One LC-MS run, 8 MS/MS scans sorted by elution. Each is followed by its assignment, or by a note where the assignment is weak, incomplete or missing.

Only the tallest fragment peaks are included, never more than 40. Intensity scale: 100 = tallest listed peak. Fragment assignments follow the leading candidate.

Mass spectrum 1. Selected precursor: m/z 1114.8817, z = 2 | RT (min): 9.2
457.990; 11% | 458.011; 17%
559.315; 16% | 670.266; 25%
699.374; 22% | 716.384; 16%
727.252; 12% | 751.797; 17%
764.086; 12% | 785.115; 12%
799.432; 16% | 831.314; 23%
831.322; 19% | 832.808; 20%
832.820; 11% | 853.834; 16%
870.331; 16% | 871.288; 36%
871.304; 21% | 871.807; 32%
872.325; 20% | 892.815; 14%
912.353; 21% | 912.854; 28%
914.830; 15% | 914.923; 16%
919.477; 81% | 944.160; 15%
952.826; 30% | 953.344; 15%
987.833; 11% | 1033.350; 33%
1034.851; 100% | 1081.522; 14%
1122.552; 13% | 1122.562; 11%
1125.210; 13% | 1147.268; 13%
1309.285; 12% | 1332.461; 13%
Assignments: no assignments
Call: unidentified

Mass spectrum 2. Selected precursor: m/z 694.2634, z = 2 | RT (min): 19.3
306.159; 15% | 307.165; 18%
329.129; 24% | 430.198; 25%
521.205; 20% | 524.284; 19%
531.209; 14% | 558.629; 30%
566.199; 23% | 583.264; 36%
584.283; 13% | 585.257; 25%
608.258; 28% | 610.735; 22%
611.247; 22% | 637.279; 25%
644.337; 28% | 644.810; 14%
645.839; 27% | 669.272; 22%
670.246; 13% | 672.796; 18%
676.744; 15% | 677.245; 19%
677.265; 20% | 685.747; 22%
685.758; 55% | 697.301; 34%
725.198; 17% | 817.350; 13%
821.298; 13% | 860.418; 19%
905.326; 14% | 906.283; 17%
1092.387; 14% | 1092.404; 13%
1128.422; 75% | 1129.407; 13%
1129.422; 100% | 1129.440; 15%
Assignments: y2+ at 306.159, y4+ at 583.264, y5+ at 697.301, y8+ at 1128.422, b3-H3PO4+ at 329.129, prec-NH3++ at 685.747, y8+ M+1 at 1129.422
Call: MQS(+79.97)TYNYNMR
Estimated confidence: tentative
Not ruled out: MQSTY(+79.97)NYNMR, speculative; MQST(+79.97)YNYNMR, speculative
These differ only in where the modification sits.
Protein match: Double-stranded RNA-binding protein Staufen homolog 1 (STAU1, O95793)

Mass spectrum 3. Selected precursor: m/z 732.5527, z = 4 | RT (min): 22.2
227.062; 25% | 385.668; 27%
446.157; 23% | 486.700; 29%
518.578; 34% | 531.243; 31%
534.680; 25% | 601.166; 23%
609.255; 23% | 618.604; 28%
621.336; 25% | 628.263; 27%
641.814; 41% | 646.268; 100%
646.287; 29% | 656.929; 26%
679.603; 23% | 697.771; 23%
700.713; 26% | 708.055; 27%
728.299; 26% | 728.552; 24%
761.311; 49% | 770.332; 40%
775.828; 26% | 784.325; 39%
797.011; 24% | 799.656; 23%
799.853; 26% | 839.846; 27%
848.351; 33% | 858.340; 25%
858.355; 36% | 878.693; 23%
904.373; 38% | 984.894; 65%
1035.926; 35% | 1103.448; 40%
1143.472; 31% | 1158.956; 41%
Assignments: y6+ at 770.332, y6++ at 385.668, y14++ at 848.351, y17++ at 984.894, y17+++ at 656.929, y20+++ at 761.311, y21+++ at 799.656, b5+ at 531.243, b6+ at 646.268, b8+ at 858.340, b11+ at 1103.448, y11-H3PO4++ at 641.814, y14-NH3++ at 839.846, y15-NH3++ at 904.373, b6-H2O+ at 628.263, prec-H3PO4++++ at 708.055, prec-NH3++++ at 728.299, prec-NH3++++ M+1 at 728.552
Call: LQDSSDPDTGSEEEGSSRLS(+79.97)PPHS(+79.97)PR
Estimated confidence: tentative
Not ruled out: LQDSSDPDTGSEEEGSS(+79.97)RLSPPHS(+79.97)PR, speculative; LQDSSDPDTGSEEEGS(+79.97)SRLSPPHS(+79.97)PR, speculative
These differ only in where the modification sits.
Protein match: Rho guanine nucleotide exchange factor 2 (ARHGEF2, Q92974)

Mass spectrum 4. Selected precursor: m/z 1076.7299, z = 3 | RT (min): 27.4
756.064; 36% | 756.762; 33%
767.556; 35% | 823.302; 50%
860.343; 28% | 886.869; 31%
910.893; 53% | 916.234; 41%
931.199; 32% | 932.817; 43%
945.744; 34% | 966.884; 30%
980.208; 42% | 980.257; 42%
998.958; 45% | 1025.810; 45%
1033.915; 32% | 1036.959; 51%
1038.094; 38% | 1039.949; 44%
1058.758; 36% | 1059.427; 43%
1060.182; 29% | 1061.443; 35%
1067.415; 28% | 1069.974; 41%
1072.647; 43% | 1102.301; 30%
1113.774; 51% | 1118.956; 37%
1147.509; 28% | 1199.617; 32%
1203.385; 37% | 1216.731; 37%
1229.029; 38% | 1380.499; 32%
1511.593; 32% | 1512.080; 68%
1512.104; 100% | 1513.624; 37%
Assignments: no assignments
Call: no confident match

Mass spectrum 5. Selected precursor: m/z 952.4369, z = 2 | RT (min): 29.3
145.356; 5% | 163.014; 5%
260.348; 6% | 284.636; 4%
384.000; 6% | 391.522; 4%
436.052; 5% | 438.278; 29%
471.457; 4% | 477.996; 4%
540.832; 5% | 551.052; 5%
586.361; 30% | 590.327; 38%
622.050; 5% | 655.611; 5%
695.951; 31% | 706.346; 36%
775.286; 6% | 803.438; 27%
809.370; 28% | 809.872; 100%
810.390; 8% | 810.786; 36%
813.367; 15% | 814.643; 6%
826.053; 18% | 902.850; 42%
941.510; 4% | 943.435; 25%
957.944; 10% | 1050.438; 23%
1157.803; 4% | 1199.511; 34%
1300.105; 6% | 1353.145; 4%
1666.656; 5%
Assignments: y5+ at 590.327, y13++ at 809.370, b10+ at 1199.511, prec-H2O++ at 943.435
Call: TGQPMINLY(+79.97)TDRETGK
Estimated confidence: tentative
Not ruled out: TGQPMINLYT(+79.97)DRETGK, speculative
These differ only in where the modification sits.

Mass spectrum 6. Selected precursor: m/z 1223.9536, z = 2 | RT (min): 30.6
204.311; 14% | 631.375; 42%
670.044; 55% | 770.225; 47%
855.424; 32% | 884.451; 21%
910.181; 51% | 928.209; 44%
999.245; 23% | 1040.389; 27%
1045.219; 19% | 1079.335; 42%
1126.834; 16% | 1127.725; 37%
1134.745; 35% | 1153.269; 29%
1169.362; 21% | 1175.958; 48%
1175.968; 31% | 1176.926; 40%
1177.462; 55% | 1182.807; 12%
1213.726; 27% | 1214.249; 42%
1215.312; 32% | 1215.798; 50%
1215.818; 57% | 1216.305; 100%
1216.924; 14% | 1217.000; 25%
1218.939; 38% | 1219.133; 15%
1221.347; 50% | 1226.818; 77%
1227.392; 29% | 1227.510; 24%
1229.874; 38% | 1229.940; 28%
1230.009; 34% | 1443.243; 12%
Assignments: no assignments
Call: no confident match

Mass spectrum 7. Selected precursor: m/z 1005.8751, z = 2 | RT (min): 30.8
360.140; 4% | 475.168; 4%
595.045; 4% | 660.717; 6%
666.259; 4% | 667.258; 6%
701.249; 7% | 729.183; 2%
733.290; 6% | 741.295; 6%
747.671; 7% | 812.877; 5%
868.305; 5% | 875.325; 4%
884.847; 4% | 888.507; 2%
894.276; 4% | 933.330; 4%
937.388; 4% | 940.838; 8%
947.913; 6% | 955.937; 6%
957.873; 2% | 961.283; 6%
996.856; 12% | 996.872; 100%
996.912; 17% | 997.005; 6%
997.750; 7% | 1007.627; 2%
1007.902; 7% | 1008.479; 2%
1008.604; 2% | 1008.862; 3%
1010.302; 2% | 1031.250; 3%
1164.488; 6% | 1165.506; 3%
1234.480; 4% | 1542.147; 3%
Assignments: y4+ at 666.259, y6+ at 937.388, b4+ at 475.168, b7+ at 961.283, b12++ at 868.305, y12-NH3++ at 875.325, prec-H2O++ at 996.872, int(TEE) at 360.140
Call: EDTEEY(+79.97)NLRDY(+79.97)FEK
Estimated confidence: good
Not ruled out: none
Molecular formula: C81H117N19O37P2 | Protein match: Heterogeneous nuclear ribonucleoprotein A3 (HNRNPA3, P51991)

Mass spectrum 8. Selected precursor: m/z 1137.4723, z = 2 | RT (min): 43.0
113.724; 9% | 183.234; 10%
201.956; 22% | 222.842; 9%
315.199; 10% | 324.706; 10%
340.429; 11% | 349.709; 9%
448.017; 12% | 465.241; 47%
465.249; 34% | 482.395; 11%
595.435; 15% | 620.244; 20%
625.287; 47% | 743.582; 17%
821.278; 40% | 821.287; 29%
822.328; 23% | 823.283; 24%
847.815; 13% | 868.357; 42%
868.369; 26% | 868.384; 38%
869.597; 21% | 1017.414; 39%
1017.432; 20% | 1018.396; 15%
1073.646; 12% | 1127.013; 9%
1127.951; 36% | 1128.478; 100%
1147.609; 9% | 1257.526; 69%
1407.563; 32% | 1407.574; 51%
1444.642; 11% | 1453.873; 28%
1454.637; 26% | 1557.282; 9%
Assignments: y6+ at 821.287, y8+ at 1017.414, b4+ at 465.249, b5+ at 625.287, b7+ at 868.369, b9+ at 1128.478, b10+ at 1257.526
Call: GFFIC(+57.02)DQPYEPVSPY(+79.97)SC(+57.02)K
Estimated confidence: tentative
Not ruled out: GFFIC(+57.02)DQPYEPVS(+79.97)PYSC(+57.02)K, speculative; GFFIC(+57.02)DQPYEPVSPYS(+79.97)C(+57.02)K, speculative
These differ only in where the modification sits.
Protein match: Bifunctional glutamate/proline--tRNA ligase (EPRS1, P07814)

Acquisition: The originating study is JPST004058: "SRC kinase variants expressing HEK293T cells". Sample source (organism): Homo sapiens. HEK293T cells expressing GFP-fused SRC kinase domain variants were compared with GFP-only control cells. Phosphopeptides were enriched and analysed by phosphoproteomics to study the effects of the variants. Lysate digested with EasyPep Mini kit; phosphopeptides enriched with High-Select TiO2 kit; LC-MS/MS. The sample: strain: HEK293T; material: cell lysate; extract: TiO2 phosphopeptide enrichment. Peptides were generated by digestion with trypsin.